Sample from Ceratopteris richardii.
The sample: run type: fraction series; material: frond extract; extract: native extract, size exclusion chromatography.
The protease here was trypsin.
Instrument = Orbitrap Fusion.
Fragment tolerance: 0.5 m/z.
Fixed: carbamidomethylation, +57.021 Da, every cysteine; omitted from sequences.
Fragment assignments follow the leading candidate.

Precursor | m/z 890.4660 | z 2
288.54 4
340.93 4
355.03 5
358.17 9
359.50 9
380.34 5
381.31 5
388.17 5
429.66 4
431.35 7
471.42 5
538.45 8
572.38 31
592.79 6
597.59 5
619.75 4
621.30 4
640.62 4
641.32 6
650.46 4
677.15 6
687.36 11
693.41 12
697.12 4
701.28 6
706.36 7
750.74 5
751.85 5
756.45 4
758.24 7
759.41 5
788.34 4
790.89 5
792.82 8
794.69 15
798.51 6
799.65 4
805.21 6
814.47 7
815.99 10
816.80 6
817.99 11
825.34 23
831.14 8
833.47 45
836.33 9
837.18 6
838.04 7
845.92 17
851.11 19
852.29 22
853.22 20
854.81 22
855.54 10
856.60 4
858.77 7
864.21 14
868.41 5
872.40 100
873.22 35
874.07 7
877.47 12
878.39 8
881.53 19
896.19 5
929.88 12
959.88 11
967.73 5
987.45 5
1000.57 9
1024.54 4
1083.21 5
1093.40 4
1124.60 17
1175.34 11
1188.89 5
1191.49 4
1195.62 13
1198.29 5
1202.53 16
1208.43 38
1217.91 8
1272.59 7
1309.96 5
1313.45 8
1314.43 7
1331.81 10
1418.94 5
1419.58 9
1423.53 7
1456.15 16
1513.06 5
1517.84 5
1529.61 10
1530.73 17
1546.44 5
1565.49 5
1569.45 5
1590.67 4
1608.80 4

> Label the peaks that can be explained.
m/z 572.38: y5
m/z 687.36: y6
m/z 1000.57: y9
m/z 1202.53: y11
m/z 1331.81: y12
m/z 1529.61: y14
m/z 1093.40: b10
m/z 1208.43: b11
m/z 431.35: b4-H2O
m/z 833.47: b8-H2O
m/z 1191.49: b11-NH3
m/z 881.53: p-H2O++

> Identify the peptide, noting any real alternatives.
HLVVETTANQDPLTNK - 99%